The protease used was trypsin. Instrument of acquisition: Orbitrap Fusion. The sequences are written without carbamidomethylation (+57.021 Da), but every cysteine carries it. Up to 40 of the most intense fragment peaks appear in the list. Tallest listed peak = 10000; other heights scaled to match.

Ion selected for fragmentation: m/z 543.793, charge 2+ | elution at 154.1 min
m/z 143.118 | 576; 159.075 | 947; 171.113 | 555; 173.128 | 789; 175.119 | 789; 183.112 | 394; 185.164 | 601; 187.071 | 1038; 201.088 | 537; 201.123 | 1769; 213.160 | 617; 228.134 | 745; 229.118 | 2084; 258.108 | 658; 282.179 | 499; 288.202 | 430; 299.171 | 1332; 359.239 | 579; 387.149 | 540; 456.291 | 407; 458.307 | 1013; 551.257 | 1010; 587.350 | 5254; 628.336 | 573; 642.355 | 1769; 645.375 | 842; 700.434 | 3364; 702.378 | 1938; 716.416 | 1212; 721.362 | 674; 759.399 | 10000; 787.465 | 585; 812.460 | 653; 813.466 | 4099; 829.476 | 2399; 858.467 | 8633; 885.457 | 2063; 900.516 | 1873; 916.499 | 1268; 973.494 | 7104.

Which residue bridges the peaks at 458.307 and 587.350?
It works out to 129.043, which fits glutamate (E) (residue mass 129.043).

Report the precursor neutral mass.
M = (m/z − 1.00728) × 2 = 1085.571 Da.

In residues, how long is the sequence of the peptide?
10 residues.

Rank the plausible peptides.
#1 IDVGDEVALR - secure

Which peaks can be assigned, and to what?
y1 at 175.12, y2 at 288.20, y3 at 359.24, y4 at 458.31, y5 at 587.35, y6 at 702.38, y7 at 759.40, y8 at 858.47, y9 at 973.49, b2 at 229.12, a2 at 201.12, int(VA-CO) at 143.12, int(VA) at 171.11, int(DVGD) at 387.15

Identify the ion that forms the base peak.
m/z 759.399: y7, the last 7 residues (GDEVALR), charge 1+.

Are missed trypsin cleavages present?
No missed sites.